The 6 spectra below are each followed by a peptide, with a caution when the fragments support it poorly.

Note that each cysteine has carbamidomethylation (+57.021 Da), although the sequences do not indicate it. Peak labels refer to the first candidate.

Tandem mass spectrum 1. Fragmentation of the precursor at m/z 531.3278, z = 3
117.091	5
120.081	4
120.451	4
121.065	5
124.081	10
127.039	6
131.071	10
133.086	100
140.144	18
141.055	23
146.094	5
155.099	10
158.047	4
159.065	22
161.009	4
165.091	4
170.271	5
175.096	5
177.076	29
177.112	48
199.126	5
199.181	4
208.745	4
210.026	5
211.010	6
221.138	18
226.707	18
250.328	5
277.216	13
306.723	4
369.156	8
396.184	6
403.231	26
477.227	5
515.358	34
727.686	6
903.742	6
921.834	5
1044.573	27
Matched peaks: 515.36 is y4+
Likeliest peptide: LEQLKTHVQVIKR [tentative, 60%]; alternatively another sequence or form [tentative, 40%]
Observed mass: 1590.962 Da

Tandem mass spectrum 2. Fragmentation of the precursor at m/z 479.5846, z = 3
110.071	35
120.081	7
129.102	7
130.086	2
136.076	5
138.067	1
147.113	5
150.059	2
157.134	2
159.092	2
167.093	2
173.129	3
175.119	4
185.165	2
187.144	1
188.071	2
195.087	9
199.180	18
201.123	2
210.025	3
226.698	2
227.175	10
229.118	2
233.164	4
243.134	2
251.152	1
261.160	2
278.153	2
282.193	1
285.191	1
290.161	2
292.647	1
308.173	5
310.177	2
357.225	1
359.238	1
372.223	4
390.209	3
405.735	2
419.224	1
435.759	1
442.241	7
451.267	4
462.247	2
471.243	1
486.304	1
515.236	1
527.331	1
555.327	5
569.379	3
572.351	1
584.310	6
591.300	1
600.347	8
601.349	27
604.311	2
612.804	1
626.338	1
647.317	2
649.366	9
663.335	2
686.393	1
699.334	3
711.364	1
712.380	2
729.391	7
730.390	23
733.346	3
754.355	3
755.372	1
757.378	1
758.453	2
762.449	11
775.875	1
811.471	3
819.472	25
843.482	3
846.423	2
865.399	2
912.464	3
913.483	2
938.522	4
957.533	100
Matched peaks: 147.11 is y1+ +K, 591.30 is y5+, 754.36 is y6+ +Y, 442.24 is b4+, 555.33 is b5+ +I, 129.10 is y1-H2O+, 130.09 is y1-NH3+, 865.40 is y7-NH3+, 120.08 is b2-NH3++, 357.23 is a3+, 527.33 is a5+, 136.08 is Imm-Y
Likeliest peptide: RVEGIQYEDISK [good, 90%]
Molecular formula: C62H101N17O22; Organism: Homo sapiens; Observed mass: 1435.732 Da

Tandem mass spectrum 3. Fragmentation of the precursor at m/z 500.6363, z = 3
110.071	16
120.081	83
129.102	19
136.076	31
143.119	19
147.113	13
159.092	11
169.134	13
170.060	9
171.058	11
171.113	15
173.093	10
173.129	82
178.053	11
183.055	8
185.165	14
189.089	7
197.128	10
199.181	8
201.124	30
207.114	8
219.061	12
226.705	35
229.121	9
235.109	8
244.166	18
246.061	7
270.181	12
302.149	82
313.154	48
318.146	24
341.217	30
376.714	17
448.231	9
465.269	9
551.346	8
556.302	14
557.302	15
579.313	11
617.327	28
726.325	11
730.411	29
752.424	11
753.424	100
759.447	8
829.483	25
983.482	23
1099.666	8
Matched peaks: 147.11 is y1+ +K, 244.17 is y2+ +P, 341.22 is y3+ +P, 171.11 is y3++, 551.35 is y5+ +PI, 1099.67 is y10+, 201.12 is b2+ +TV, 129.10 is y1-H2O+, 173.13 is a2+, 110.07 is Imm-H
Likeliest peptide: TVTVLAQVHPIPPK [good, 90%]
Molecular formula: C70H118N18O18; Organism: Homo sapiens; Observed mass: 1498.887 Da

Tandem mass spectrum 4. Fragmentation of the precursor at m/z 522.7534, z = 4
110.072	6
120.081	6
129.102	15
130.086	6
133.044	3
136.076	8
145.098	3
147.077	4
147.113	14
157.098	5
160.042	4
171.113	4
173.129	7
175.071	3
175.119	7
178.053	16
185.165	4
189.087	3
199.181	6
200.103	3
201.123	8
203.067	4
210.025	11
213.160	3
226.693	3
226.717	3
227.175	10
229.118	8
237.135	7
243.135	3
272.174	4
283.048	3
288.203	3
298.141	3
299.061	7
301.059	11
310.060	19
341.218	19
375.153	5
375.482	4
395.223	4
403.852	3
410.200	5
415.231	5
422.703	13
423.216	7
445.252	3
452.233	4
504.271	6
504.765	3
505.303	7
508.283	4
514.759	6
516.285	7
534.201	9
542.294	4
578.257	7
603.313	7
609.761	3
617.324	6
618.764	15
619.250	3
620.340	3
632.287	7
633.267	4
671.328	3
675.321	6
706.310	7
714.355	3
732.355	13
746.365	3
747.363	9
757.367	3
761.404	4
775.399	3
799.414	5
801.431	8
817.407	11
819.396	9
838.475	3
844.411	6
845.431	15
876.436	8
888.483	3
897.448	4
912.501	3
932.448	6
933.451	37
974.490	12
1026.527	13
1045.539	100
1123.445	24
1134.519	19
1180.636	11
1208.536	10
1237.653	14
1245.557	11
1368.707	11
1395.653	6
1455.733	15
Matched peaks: 147.11 is y1+ +K, 341.22 is y3+ +PP, 171.11 is y3++, 542.29 is y9++, 1180.64 is y10+ +P, 1237.65 is y11+ +G, 1368.71 is y12+ +M, 1455.73 is y13+ +S, 534.20 is b5+, 633.27 is b6+ +V, 129.10 is y1-H2O+, 130.09 is y1-NH3+, 110.07 is Imm-H, 120.08 is Imm-F
Likeliest peptide: NM[Oxidation]SGQVSMGPAFIHHHPPK [good, 90%]
Molecular formula: C91H138N28O25S2; Organism: Homo sapiens; Observed mass: 2086.984 Da

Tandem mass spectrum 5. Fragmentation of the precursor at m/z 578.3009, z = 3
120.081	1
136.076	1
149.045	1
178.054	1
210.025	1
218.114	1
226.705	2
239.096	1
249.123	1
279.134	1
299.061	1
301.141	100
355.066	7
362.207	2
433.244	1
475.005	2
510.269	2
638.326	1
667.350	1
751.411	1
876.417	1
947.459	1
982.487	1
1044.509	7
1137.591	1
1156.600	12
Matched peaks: 510.27 is y4+, 638.33 is y5+ +Q, 751.41 is y6+ +L, 982.49 is b9+, 136.08 is Imm-Y
Likeliest peptide: KPSPQEVSELQATYR [good, 90%]
Molecular formula: C75H121N21O26; Organism: Homo sapiens; Observed mass: 1731.881 Da

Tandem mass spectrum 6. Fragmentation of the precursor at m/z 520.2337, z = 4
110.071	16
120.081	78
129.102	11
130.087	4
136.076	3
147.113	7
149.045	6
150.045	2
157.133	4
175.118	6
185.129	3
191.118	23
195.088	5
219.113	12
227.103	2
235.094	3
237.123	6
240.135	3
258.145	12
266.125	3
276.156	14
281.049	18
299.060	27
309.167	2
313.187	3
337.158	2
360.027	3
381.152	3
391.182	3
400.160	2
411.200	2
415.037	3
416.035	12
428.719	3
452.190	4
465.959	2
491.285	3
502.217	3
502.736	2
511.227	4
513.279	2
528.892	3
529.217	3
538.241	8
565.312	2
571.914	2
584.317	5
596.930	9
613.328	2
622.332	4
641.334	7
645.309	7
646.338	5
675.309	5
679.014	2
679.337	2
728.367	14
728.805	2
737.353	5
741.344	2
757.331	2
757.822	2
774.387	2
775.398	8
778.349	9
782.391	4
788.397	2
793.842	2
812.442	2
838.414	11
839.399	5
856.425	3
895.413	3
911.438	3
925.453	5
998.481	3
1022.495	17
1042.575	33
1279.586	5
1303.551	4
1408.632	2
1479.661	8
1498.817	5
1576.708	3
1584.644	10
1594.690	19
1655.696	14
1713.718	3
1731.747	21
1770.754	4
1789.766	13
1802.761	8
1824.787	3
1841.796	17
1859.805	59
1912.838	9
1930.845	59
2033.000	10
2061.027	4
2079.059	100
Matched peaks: 147.11 is y1+ +K, 276.16 is y2+ +E, 391.18 is y3+ +D, 675.31 is y5+ +HF, 911.44 is y7+ +HV, 1279.59 is y11+, 1408.63 is y12+ +E, 1479.66 is y13+ +A, 1594.69 is y14+ +D, 1731.75 is y15+ +H, 596.93 is y16+++ +G, 1859.81 is y17+ +A, 1930.85 is y18+ +A, 219.11 is b2+ +FA, 1802.76 is b17+, 129.10 is y1-H2O+, 130.09 is y1-NH3+, 258.15 is y2-H2O+, 1770.75 is y16-H2O+, 1841.80 is y17-H2O+, 1912.84 is y18-H2O+, 191.12 is a2+, 195.09 is int(GH), 266.13 is int(AGH), 381.15 is int(AGHD), 400.16 is int(HFD), 110.07 is Imm-H, 120.08 is Imm-F
Likeliest peptide: FAAGHDAEGSHSHVHFDEK [firm, 99%]
Molecular formula: C90H124N28O30; Organism: Homo sapiens; Observed mass: 2076.906 Da

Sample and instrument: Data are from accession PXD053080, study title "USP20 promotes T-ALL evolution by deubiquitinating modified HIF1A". Sample origin: Homo sapiens. The study asks which substrates the deubiquitinase USP20 binds in T-cell acute lymphoblastic leukemia, with HIF1A as the candidate. Digestion protease: trypsin. Note that the instrument was Orbitrap Exploris 480. Multiply charged fragments may be listed at their singly charged m/z, since the data were charge-deconvoluted.